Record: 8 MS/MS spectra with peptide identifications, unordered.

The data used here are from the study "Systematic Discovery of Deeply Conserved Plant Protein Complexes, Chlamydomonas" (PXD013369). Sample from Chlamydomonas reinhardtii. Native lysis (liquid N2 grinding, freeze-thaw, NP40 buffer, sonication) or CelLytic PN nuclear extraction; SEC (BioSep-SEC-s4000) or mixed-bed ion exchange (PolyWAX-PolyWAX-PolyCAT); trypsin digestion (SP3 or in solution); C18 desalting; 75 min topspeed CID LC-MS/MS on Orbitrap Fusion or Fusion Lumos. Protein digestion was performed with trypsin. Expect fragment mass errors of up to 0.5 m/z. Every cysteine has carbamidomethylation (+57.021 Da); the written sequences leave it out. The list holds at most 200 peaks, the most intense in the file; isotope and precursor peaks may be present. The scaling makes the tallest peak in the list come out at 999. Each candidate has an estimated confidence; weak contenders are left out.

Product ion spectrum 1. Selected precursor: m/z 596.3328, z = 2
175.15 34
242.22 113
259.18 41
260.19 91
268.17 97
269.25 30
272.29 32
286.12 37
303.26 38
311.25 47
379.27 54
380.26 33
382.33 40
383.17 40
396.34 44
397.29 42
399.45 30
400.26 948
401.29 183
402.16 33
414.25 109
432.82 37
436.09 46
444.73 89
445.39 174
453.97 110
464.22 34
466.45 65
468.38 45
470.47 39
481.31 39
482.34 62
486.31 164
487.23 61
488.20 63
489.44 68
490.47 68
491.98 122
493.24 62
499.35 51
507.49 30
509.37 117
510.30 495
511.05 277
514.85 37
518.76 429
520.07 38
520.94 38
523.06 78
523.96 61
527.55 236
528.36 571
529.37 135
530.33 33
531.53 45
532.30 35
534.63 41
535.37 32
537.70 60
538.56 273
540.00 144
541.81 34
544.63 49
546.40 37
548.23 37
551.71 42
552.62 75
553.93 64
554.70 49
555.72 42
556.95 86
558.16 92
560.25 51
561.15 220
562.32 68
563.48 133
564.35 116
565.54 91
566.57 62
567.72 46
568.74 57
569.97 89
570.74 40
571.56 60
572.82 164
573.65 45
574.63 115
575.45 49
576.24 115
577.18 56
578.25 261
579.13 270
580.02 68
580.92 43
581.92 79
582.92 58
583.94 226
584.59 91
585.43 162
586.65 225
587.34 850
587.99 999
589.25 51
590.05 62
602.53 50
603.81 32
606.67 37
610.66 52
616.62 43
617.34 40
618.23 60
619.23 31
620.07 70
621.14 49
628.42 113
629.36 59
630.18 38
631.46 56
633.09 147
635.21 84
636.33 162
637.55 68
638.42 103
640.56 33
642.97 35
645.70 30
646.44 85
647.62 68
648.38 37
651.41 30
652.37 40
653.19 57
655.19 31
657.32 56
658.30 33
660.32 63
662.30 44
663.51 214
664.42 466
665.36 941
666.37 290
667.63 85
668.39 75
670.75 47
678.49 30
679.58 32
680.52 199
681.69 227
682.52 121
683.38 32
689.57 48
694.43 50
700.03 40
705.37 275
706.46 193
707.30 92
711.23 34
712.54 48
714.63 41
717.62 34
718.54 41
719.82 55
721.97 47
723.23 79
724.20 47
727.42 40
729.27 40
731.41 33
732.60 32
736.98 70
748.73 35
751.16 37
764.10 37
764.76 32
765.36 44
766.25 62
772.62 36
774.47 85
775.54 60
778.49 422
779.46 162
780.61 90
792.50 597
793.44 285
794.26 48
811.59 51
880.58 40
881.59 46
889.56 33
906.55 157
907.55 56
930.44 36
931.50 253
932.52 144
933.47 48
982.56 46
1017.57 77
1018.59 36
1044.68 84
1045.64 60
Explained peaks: y1 +R (175.15), y2 +Q (303.26), y3 +P (400.26), y4 +Q (528.36), y5 +H (665.36), y6 +L (778.49), y7 +Q (906.55), y7^2 (453.97), b4 (414.25), b6 +LH (664.42), b7 +Q (792.50), b9 +PQ (1017.57), b3-H2O (268.17), b5-H2O (509.37), b6-H2O (646.44), b7-H2O (774.47), y4-H2O or y8^2 (510.30), p-H2O^2 (587.34), y3 M+1 (401.29), y4 M+1 (529.37), y5 M+1 (666.37), y6 M+1 (779.46), b7 M+1 (793.44), y7 M+1 (907.55), b9 M+1 (1018.59)
Ranking:
1. ATLQLHQPQR [almost certain]

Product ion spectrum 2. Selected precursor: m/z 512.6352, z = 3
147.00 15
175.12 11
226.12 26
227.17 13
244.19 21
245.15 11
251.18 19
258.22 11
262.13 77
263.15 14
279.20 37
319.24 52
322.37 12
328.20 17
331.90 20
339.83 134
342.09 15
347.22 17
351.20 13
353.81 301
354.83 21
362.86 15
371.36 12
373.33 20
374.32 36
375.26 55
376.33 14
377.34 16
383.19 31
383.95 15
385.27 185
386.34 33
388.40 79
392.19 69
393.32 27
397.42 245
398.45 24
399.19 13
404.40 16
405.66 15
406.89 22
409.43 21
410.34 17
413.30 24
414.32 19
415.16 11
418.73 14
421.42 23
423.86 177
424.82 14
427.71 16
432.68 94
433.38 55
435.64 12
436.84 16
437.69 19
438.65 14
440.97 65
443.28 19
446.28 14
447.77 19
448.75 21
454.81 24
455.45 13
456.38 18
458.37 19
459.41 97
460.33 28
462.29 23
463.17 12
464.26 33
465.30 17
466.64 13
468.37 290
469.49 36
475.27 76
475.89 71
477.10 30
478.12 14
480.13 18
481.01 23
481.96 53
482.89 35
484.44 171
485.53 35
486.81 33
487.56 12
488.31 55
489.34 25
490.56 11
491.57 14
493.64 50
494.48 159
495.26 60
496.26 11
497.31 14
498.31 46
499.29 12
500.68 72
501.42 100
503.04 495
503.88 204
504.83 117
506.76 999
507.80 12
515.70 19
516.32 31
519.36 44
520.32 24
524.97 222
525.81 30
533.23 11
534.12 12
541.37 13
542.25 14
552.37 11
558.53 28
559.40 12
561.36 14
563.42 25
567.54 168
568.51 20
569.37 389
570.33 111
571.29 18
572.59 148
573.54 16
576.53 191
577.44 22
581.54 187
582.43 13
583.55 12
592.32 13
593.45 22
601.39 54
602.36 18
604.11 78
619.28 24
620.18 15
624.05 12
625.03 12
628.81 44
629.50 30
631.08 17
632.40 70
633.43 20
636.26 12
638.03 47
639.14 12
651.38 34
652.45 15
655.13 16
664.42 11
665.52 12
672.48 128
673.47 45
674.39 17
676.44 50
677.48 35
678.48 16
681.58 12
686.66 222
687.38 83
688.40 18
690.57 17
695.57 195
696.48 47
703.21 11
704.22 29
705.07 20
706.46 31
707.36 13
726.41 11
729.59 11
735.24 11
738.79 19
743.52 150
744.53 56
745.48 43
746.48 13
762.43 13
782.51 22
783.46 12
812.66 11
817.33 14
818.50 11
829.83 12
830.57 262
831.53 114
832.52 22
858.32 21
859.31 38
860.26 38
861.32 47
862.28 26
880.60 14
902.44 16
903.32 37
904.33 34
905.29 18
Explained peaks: y2 +DK (262.13), y3 +L (375.26), y4 +L (488.31), y5 +L (601.39), y6 +A (672.48), y7 +A (743.52), y8 +S (830.57), y9^2 +H (484.44), y11^2 +LA (576.53), b3 +RLD (385.27), b4 +L (498.31), b5 +A (569.37), b6 +H (706.46), b6^2 (353.81), b7^2 +S (397.42), b8^2 +A (432.68), b9^2 +A (468.37), b10^2 +L (524.97), b11^2 +L (581.54), b13^2 +LD (695.57), y11-H2O^2 (567.54), b8-H2O^2 (423.86), b9-H2O^2 (459.41), b11-H2O^2 (572.59), b13-H2O^2 (686.66), p-H2O^3 (506.76), y3 M+1 (376.33), b3 M+1 (386.34), b4 M+1 (499.29), b5 M+1 (570.33), y5 M+1 (602.36), y6 M+1 (673.47), b6 M+1 (707.36), y7 M+1 (744.53), y8 M+1 (831.53)
Ranking:
1. RLDLAHSAALLLDK [almost certain]

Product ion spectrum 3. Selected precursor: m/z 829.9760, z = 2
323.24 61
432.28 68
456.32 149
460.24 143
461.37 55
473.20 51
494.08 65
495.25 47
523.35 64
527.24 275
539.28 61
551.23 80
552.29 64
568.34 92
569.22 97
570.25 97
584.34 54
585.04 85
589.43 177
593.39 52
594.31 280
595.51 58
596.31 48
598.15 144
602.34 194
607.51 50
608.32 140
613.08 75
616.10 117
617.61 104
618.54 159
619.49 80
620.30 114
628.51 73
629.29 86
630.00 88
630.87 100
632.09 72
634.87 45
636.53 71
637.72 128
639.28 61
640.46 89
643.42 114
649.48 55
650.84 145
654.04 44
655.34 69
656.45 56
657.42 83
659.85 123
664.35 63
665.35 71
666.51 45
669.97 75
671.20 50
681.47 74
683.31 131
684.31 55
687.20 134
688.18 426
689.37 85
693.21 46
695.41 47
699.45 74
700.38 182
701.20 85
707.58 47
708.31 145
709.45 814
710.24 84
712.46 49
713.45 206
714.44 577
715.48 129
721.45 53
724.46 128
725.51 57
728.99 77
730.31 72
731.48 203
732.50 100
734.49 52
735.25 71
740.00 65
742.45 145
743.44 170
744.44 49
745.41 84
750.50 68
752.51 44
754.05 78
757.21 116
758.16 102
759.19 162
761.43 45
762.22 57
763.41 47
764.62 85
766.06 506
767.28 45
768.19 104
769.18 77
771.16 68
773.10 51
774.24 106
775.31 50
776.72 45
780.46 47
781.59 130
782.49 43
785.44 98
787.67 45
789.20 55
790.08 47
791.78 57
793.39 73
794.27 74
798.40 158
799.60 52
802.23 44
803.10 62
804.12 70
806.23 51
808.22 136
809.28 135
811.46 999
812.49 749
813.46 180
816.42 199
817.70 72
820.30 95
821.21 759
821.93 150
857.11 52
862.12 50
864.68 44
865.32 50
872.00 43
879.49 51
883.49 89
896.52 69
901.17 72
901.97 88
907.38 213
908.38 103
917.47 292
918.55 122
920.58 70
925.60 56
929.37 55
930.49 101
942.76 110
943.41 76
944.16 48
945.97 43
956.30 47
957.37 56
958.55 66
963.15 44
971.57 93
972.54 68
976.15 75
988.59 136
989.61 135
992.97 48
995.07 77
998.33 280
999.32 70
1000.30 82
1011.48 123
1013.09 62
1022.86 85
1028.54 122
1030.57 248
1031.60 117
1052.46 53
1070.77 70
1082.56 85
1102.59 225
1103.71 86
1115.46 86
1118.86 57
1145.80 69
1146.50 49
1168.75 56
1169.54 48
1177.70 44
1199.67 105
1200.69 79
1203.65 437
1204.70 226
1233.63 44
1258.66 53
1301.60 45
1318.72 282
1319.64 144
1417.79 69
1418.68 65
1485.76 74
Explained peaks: y4 (460.24), y5 +E (589.43), y6 +V (688.18), y7 +K (816.42), y8 +T (917.47), y9 +A (988.59), y10 +N (1102.59), y11 +T (1203.65), y11^2 (602.34), y12 +D (1318.72), y12^2 (659.85), y13 +V (1417.79), y13^2 (709.45), y14^2 +L (766.06), b4 (456.32), b7 +TNA (742.45), b9 +TK (971.57), b11 +VE (1199.67), y12-NH3 (1301.60), b3-H2O (323.24), b5-H2O (539.28), b7-H2O (724.46), a6 (643.42), p-H2O^2 (821.21), y4 M+1 (461.37), y6 M+1 (689.37), b7-H2O M+1 (725.51), y8 M+1 (918.55), b9 M+1 (972.54), y10 M+1 (1103.71), b11 M+1 (1200.69), y11 M+1 (1204.70), y12 M+1 (1319.64), y13 M+1 (1418.68)
Ranking:
1. KLVDTNATKVESVVR [almost certain]

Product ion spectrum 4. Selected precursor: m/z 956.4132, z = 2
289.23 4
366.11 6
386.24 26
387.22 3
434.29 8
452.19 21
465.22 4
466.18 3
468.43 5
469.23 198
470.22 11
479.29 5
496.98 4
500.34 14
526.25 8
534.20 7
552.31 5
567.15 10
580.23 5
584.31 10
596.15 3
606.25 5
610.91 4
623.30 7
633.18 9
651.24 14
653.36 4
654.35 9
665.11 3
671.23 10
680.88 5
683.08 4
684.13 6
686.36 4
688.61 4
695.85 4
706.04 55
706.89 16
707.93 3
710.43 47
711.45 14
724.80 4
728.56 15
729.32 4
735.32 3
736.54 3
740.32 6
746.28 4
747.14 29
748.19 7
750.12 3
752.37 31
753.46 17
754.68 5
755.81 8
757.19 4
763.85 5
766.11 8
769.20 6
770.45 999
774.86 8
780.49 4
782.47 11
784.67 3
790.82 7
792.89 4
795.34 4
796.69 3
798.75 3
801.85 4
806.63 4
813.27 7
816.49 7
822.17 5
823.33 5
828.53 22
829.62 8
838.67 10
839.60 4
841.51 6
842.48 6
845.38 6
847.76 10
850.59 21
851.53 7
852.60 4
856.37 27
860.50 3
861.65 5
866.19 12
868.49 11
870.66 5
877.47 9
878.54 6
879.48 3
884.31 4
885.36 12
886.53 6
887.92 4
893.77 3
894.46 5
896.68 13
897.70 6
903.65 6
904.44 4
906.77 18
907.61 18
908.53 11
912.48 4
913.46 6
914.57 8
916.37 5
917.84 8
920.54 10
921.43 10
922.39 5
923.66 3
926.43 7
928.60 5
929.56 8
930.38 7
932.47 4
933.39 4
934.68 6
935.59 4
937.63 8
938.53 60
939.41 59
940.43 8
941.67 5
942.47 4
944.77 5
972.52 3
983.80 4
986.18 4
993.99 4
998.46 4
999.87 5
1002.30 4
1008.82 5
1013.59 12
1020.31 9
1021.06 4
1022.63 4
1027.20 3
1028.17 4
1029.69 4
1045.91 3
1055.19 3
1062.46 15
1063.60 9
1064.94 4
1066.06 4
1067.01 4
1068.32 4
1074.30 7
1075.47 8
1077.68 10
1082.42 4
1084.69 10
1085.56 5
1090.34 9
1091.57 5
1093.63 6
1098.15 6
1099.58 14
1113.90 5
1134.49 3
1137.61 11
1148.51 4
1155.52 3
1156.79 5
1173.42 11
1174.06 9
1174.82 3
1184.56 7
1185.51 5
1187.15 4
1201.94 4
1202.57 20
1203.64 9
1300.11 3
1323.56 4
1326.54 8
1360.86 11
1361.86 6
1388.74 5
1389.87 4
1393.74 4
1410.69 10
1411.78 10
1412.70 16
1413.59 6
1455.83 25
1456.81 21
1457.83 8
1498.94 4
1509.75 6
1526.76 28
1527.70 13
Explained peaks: y3 +PNR (386.24), y6 +PLN (710.43), y13^2 (856.37), b12 (1526.76), y3 M+1 (387.22), y6 M+1 (711.45), b12 M+1 (1527.70)
Ranking:
1. TVYCCETCQPLNPNR [highly likely]

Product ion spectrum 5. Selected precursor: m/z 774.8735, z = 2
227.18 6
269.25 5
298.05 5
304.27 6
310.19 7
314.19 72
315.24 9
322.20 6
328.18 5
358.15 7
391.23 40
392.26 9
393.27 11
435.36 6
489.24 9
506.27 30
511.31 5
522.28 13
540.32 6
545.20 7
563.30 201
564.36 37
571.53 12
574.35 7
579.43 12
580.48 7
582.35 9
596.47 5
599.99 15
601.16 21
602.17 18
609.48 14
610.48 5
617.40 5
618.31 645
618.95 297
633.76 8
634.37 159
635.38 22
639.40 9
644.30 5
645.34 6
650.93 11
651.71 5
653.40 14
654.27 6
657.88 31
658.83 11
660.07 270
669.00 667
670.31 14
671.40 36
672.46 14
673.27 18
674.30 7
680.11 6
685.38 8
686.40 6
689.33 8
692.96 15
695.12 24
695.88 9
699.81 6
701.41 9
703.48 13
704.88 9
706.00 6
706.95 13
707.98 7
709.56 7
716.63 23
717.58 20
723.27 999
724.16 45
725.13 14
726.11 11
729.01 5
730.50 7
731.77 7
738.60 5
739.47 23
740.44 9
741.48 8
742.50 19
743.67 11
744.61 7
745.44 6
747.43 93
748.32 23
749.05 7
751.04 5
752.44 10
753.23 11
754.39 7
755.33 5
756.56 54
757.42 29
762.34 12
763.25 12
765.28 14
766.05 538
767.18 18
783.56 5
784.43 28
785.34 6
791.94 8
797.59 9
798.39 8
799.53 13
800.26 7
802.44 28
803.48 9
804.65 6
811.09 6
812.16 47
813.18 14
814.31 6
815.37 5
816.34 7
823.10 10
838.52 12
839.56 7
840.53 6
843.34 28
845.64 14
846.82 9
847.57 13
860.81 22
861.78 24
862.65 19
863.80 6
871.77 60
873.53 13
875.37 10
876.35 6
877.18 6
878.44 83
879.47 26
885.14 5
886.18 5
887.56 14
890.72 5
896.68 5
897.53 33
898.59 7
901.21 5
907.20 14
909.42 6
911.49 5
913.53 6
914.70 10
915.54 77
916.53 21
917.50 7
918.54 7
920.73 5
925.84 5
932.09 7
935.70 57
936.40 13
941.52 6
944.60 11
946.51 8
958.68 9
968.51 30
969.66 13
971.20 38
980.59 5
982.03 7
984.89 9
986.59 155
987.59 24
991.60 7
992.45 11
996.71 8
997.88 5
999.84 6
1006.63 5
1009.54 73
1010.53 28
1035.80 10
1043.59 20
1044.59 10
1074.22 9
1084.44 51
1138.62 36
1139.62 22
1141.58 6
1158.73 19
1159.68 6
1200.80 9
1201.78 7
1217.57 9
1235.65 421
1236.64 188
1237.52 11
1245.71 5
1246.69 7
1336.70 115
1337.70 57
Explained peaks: y3 +SER (391.23), y4 +D (506.27), y5 +G (563.30), y6 +A (634.37), y7 +L (747.43), y8 +M (878.44), y9 +M (1009.54), y10 +E (1138.62), y11 +P (1235.65), y11^2 (618.31), y12 +T (1336.70), y12^2 (669.00), b3 +VLT (314.19), b6 +PEM (671.40), b7 +M (802.44), b8 +L (915.54), b9 +A (986.59), b10 +G (1043.59), y12-H2O^2 (660.07), b7-H2O (784.43), b8-H2O (897.53), b9-H2O (968.51), p-H2O^2 (766.05), y3 M+1 (392.26), y5 M+1 (564.36), y6 M+1 (635.38), b6 M+1 (672.46), y7 M+1 (748.32), b7-H2O M+1 (785.34), b7 M+1 (803.48), y8 M+1 (879.47), b8-H2O M+1 (898.59), b8 M+1 (916.53), b9-H2O M+1 (969.66), b9 M+1 (987.59), y9 M+1 (1010.53), b10 M+1 (1044.59), y10 M+1 (1139.62), y11 M+1 (1236.64), y12 M+1 (1337.70)
Ranking:
1. VLTPEMMLAGDSER [almost certain]

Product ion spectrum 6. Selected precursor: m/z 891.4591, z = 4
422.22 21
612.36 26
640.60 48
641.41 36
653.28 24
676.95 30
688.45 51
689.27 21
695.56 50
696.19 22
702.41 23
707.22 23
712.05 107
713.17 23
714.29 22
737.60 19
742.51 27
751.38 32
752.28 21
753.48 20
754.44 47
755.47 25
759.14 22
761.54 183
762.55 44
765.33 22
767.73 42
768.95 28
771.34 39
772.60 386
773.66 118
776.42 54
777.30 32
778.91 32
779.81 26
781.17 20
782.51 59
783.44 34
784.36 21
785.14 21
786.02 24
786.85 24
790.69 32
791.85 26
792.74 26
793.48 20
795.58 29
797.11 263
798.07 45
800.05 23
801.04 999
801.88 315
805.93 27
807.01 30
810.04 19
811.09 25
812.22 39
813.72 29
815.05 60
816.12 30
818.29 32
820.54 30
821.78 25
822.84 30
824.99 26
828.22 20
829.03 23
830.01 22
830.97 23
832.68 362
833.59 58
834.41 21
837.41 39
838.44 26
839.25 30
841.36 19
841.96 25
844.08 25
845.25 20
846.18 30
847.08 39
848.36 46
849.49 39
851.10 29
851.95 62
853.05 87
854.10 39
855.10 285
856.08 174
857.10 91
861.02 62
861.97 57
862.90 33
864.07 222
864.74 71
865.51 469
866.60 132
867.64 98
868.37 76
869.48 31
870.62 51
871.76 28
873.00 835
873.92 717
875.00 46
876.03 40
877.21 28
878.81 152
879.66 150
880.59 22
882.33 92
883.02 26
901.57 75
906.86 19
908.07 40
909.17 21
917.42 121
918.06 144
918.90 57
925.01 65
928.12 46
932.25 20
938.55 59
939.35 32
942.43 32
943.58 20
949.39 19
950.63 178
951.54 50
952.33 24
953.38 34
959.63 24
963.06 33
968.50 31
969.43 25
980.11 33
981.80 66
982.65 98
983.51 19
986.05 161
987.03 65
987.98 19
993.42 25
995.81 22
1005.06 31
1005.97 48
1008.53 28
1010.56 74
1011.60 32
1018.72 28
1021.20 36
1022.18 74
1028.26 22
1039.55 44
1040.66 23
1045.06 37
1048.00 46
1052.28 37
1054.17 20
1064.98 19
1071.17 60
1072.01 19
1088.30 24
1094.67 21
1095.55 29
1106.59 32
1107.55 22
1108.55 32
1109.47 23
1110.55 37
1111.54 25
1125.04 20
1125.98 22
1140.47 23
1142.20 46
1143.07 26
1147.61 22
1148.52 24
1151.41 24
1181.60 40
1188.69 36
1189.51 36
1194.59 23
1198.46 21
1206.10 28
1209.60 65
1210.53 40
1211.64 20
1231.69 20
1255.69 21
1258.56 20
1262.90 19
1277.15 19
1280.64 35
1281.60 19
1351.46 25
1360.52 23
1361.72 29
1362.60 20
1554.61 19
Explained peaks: y14^2 (772.60), y15^2 +G (801.04), y16^2 +E (865.51), y18^2 +VA (950.63), y19^2 +A (986.05), b8 (782.51), b10 +GE (968.50), b11 +A (1039.55), b12 +A (1110.55), b13 +V (1209.60), b14 +A (1280.64), b16^2 +AA (712.05), b18^2 +VA (797.11), b19^2 +A (832.68), b20^2 +V (882.33), b21^2 +A (917.42), b20-H2O^2 (873.00), b17^2 or y6-H2O (761.54), b8 M+1 (783.44), b10 M+1 (969.43), b11 M+1 (1040.66), b12 M+1 (1111.54), b13 M+1 (1210.53), b14 M+1 (1281.60)
Ranking:
1. LQQQAAAAGEAAVAAAVAAVAEGPAPGGAQWLEQHPR [almost certain]

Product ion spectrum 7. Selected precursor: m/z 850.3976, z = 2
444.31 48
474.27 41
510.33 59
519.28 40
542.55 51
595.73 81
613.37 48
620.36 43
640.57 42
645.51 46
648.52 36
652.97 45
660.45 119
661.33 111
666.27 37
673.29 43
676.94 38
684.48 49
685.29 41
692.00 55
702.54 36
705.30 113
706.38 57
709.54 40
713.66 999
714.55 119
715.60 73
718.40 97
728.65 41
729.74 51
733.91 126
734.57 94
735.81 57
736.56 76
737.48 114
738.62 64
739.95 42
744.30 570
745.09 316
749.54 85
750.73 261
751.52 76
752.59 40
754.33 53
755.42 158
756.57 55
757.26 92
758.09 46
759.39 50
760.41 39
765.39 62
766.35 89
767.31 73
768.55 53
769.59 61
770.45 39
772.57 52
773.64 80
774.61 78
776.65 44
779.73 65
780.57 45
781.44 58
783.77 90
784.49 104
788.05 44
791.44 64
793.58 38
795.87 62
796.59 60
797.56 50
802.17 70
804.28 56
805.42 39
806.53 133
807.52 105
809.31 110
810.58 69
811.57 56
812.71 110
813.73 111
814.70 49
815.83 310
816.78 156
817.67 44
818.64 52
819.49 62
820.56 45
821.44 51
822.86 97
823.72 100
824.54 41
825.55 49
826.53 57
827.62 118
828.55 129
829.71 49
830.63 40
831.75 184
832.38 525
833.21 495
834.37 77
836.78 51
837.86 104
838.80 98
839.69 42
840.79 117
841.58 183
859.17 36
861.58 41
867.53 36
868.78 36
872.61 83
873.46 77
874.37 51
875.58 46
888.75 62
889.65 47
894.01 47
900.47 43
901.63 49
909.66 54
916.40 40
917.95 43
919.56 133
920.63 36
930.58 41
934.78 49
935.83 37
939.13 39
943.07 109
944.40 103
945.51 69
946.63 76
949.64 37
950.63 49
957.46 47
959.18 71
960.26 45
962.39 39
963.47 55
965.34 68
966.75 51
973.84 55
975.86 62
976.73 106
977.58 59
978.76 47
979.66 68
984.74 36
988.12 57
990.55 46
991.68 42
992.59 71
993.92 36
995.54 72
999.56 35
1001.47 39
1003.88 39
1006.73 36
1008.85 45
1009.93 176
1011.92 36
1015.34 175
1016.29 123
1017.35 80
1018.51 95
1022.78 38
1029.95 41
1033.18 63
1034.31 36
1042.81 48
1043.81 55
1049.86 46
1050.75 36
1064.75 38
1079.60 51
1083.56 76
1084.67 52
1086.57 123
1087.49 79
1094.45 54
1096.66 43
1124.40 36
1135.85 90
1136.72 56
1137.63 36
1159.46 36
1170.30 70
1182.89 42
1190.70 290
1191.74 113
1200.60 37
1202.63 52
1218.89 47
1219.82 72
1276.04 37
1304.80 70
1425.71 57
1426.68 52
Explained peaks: y5 (519.28), y6 +W (705.30), y10 (1190.70), y10^2 (595.73), y12^2 +MN (718.40), b6 (754.33), b8 +IQ (995.54), b6-NH3 (737.48), p-H2O^2 (841.58), y6 M+1 (706.38), b6-NH3 M+1 (738.62), y10 M+1 (1191.74)
Ranking:
1. TYMNPFIQWTDAGR [highly likely]

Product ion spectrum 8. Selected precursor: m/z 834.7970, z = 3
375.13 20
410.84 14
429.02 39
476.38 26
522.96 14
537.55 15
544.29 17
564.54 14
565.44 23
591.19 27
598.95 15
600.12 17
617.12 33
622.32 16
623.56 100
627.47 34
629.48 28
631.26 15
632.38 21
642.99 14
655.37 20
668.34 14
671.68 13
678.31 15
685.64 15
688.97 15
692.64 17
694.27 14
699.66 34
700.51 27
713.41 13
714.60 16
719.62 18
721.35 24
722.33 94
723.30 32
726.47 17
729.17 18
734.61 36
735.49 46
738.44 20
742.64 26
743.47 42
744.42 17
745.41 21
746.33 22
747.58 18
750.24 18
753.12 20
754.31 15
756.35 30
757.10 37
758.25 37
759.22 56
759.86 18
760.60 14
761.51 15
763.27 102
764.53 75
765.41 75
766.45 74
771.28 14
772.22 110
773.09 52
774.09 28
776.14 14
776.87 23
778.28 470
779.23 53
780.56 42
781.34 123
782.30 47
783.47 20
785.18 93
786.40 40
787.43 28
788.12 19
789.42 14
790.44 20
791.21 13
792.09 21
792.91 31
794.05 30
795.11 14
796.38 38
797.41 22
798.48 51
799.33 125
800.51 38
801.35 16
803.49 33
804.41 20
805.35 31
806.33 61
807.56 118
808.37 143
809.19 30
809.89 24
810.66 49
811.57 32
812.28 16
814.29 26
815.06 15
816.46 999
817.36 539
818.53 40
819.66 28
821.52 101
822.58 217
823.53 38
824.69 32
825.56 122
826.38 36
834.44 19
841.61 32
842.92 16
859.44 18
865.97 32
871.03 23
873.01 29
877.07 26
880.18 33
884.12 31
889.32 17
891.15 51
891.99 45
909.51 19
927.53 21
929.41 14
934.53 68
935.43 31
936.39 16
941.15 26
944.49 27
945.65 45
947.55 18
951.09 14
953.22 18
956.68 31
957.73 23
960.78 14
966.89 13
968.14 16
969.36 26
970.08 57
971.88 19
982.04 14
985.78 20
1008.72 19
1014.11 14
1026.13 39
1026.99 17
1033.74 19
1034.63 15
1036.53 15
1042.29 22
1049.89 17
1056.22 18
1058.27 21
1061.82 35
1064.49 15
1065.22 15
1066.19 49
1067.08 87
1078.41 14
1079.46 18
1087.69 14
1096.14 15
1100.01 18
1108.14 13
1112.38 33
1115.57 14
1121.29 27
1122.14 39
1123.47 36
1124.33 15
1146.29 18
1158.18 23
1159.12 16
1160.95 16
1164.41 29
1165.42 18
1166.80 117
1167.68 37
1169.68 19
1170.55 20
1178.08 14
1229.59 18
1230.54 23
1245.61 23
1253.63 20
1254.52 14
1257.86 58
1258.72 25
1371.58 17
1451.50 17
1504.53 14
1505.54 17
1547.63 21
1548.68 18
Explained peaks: y4 (476.38), y6 +MD (722.33), y7 +V (821.52), y8 +L (934.53), y11 +PDV (1245.61), y11^2 (623.56), y22^2 (1166.80), y22^3 (778.28), b6 (565.44), b13 (1257.86), b16^2 +PDV (785.18), y22-H2O^3 (772.22), y6 M+1 (723.30), y8 M+1 (935.43), b13 M+1 (1258.72)
Ranking:
1. AVPLAIGLLHTGNPDVLVMDTLSR [almost certain]